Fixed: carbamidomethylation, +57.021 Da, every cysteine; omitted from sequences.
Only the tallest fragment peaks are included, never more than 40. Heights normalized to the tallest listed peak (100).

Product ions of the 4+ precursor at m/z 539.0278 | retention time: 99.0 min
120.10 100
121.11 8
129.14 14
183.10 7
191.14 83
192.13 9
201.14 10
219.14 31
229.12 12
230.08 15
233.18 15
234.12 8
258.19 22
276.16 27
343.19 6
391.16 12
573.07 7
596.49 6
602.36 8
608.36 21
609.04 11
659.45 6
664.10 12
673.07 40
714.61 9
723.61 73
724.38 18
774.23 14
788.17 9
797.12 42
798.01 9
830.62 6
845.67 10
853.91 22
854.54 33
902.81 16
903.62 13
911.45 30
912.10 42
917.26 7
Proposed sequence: AFIDNFTEALRNELKDEK
Certainty: 99%
Mods: none
Chemical formula: C95H149N25O32
Precursor mass error: +0.9 ppm
Matched intensity: 64%
Bonds covered: 9 of 17
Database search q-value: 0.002
Protein match: SDR family NAD(P)-dependent oxidoreductase (N4G62_01630, A0ABU5LLC3)
Position in protein: 154-171
Precursor neutral mass: 2152.082 Da
Residues whose order the peaks leave open: A1-F2, E8-A9, L10-K15, E17-K18
Marked peaks: [(120.10, "imm. F"), (191.14, "a2"), (723.61, "y12^2+"), (797.12, "y13^2+"), (673.07, "y11^2+"), (219.14, "b2"), (911.45, "y15^2+"), (276.16, "y2"), (258.19, "y2-H2O"), (853.91, "y14^2+"), (608.36, "y10^2+ or y15^3+"), (129.14, "y1-H2O"), (391.16, "y3"), (201.14, "b2-H2O"), (714.61, "y12-H2O^2+"), (573.07, "y9^2+")]

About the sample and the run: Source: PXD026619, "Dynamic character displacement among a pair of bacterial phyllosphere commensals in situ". Species listed for the study: Rhizobium sp. Leaf68 and Sphingomonas sp. Leaf257. Digestion enzyme: trypsin. Note that the data were acquired on Orbitrap Fusion with HCD fragmentation. Low-resolution MS/MS; allow 0.5 m/z on fragment masses.